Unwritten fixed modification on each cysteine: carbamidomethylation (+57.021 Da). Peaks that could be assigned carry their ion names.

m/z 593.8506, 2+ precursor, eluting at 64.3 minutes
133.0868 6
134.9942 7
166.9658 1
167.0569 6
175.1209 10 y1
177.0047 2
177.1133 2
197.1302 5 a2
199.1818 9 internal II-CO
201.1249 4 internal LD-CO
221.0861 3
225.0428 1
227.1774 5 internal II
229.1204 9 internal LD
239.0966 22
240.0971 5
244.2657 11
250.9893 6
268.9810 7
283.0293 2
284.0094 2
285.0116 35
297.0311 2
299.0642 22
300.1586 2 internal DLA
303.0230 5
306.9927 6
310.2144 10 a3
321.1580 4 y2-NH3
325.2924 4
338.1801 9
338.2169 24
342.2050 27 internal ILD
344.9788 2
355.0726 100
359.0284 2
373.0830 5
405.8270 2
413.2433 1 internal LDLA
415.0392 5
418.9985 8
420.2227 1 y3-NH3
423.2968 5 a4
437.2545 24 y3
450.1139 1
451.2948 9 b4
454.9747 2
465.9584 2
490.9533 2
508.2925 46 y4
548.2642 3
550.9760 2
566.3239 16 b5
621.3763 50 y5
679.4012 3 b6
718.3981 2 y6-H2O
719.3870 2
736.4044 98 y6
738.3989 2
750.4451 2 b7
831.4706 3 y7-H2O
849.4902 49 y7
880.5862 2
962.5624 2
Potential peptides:
1. [-17.0265]-QIILDLAVYR, very strong, 99%
Elemental formula: C56H91N13O15
Monoisotopic mass: 1185.6758 Da
Explained intensity: 54%
Backbone bonds with an ion: 6 of 9
Protein's organism: Homo sapiens
Precursor neutral mass: 1185.687 Da
Order not fixed by the main ion series: Q1-I3, V8-Y9

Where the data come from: The sample derives from Homo sapiens. Proteolysis: trypsin. Dissociation method: HCD.